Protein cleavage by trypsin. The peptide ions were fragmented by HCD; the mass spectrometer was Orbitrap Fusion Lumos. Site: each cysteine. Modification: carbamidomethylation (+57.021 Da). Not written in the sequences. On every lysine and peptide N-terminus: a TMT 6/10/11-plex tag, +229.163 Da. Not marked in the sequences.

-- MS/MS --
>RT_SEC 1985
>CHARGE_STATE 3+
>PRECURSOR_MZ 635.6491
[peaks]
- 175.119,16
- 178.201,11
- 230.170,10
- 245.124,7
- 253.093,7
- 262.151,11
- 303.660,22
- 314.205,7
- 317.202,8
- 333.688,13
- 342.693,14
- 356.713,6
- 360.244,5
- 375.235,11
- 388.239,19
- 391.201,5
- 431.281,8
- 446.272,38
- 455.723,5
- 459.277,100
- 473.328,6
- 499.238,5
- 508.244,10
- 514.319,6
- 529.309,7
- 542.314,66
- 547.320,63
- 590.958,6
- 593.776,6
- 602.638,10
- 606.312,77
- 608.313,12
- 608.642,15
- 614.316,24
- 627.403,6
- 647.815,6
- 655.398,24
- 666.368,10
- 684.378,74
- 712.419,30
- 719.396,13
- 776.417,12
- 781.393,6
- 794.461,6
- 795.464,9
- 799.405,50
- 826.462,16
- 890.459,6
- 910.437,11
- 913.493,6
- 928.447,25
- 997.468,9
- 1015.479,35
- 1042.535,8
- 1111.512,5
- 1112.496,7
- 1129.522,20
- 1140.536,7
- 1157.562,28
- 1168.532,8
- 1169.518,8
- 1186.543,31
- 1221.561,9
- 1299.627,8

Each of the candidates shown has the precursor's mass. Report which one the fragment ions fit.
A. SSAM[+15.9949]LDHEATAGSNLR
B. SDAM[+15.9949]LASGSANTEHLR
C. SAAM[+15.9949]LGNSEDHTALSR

Select C (SAAM[+15.9949]LGNSEDHTALSR). Count of matched b and y ions: 2 for A, 2 for B and 23 for C.

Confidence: firm, 99%
Labelled peaks: y1 (175.12) | y2 (262.15) | y3 (375.24) | y4 (446.27) | y5 (547.32) | y6 (684.38) | y6^2 (342.69) | y7 (799.41) | y8 (928.45) | y9 (1015.48) | y9^2 (508.24) | y10 (1129.52) | y11 (1186.54) | y11^2 (593.78) | y12 (1299.63) | b1 (317.20) | b2 (388.24) | b3 (459.28) | b4 (606.31) | b5 (719.40) | b6 (776.42) | b7 (890.46) | b10 (1221.56) | y2-17 (245.12) | y5-18 (529.31) | y6-18 (666.37) | y6-18^2 (333.69) | y7-18 (781.39) | y7-18^2 (391.20) | y8-18 (910.44) | y8-18^2 (455.72) | y9-18 (997.47) | y9-18^2 (499.24) | y10-18 (1111.51) | y10-17 (1112.50) | y11-18 (1168.53) | y11-17 (1169.52) | b4-64 (542.31) | b5-64 (655.40) | b6-64 (712.42) | b7-64 (826.46) | b8-64 (913.49) | b9-64 (1042.54) | b10-64 (1157.56) | a2 (360.24) | a3 (431.28) | p-64^3 (614.32) | internal DH (253.09) | whole tag (230.17)